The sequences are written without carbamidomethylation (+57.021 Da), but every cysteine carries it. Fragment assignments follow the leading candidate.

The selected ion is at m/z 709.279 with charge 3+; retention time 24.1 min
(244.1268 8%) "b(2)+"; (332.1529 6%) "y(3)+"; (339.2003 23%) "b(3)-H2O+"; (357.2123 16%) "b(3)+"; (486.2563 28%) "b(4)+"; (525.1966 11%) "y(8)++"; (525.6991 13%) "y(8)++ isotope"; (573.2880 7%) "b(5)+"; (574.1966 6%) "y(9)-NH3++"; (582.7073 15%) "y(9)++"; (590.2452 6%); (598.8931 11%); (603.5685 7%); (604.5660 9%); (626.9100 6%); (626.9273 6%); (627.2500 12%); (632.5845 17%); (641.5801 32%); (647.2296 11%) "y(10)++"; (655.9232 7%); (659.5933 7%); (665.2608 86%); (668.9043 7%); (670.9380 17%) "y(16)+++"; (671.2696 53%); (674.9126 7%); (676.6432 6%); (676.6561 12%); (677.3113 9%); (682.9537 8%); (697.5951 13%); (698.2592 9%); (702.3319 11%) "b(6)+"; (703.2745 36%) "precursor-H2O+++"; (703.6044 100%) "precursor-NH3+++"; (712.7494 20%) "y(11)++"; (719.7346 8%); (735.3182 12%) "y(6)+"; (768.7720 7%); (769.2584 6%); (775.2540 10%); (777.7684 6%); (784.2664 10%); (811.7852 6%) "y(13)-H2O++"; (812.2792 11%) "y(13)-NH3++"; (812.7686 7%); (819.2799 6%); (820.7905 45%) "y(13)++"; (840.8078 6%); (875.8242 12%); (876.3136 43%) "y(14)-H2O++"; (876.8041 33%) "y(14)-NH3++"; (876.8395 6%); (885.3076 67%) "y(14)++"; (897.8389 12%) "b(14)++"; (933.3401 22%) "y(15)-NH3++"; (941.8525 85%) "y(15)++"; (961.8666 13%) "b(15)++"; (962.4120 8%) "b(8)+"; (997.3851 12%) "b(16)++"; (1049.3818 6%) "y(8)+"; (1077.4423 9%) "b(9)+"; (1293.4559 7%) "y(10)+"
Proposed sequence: DKLESEMEDAY[+79.9663]HEHQAN (99%)
Modified residues: phosphorylation on Y11; Elemental formula: C84H125N24O37PS; Bonds covered: 13 of 16; Protein match: Splicing factor, proline- and glutamine-rich (SFPQ, P23246); Residues: 517-533; Organism: Homo sapiens; Precursor neutral mass: 2124.815 Da; Cleavage: one end was not made by the enzyme; Residues the ladder does not order: A10-Y11, H12-H14

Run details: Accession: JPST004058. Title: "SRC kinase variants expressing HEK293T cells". Organism of origin: Homo sapiens. Sample conditions: strain: HEK293T; material: cell lysate; extract: TiO2 phosphopeptide enrichment. Digested with trypsin.